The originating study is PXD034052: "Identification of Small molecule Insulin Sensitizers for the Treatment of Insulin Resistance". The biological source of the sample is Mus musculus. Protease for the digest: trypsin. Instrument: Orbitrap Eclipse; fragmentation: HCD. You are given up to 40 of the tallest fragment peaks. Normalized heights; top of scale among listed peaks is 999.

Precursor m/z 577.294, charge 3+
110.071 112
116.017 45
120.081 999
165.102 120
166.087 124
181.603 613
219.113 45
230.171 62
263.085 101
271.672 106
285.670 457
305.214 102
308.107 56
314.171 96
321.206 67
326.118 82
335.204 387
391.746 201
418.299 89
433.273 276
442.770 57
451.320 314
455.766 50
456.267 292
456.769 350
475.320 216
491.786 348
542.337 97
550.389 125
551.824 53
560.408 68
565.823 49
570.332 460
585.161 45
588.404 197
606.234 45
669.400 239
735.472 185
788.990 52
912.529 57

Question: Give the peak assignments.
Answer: 166.087 [y1], 326.118 [y2], 433.273 [b1], 570.332 [b2], 285.670 [b2 2+], 669.400 [b3], 335.204 [b3 2+], 391.746 [b4 2+], 456.267 [b5 2+], 491.786 [b6 2+], 308.107 [y2-H2O], 542.337 [a2], 219.113 [int AF], 314.171 [int LEA], 110.071 [immonium H], 120.081 [immonium F], 305.214 [whole tag]

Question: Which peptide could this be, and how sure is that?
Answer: [TMTpro]-QHVLEAFQFC[Carbamidomethyl]F (0.99)